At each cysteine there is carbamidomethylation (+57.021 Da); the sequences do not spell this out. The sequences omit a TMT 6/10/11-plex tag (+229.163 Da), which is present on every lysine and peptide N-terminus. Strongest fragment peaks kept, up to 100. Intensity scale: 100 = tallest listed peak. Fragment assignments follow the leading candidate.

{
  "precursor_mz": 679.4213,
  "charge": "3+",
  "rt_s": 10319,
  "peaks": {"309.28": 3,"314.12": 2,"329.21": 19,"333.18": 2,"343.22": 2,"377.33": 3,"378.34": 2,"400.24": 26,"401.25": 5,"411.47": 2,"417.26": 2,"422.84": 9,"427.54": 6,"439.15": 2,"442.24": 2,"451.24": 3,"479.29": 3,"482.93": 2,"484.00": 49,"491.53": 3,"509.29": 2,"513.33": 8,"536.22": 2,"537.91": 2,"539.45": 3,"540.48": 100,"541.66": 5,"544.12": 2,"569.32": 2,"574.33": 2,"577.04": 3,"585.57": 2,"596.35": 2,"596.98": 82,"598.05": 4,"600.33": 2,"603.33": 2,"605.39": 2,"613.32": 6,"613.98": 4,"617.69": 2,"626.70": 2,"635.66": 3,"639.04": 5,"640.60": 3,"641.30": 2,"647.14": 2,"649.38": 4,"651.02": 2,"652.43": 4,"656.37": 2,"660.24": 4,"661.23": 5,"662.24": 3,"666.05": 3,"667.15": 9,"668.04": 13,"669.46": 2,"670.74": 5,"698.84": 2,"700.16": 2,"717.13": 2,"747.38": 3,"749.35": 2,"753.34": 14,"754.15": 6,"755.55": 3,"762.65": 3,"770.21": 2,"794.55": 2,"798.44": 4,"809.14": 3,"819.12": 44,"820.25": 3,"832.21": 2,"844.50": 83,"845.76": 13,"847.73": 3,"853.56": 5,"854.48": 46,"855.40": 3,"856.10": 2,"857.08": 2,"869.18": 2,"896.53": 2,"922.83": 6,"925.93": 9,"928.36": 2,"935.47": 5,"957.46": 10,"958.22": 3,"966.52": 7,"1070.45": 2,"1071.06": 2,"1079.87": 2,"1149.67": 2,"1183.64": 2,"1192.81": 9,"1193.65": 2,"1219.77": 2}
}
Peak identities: 329.21 (y3 +PGR), 400.24 (y4 +A), 513.33 (y5 +L), 747.38 (y7 +SF), 844.50 (y8 +P), 422.84 (y8^2), 957.46 (y9 +L), 479.29 (y9^2), 853.56 (b7), 484.00 (b8^2 +I), 540.48 (b9^2 +L), 1192.81 (b10 +L), 596.98 (b10^2), 819.12 (b14^2), 854.48 (b15^2 +A), 753.34 (b13-H2O^2), 845.76 (b15-H2O^2), 401.25 (y4 iso1), 1193.65 (b10 iso1)
Top candidate: LVGPSAVILLPSFLAPGR (99%)
Elemental formula: C94[13C]4H163N22[15N]O23 | Precursor mass error: +1.2 ppm | Intensity explained: 68% | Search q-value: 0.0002 | Protein match: Uncharacterized protein (PAPYR_9569, A0ABQ8U839) | Residues: 292-309

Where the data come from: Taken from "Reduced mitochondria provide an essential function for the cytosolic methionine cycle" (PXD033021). The sample was taken from Paratrimastix pyriformis. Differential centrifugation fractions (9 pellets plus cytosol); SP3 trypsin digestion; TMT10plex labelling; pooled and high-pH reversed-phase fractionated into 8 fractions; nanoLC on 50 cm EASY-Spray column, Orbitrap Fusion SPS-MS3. Recorded for this sample: material: cells; tmt channels: differential centrifugation subcellular fractions (LOPIT). Protein cleavage by trypsin. MS instrument: Orbitrap Fusion | fragmentation: CID. Expect fragment mass errors of up to 0.5 m/z.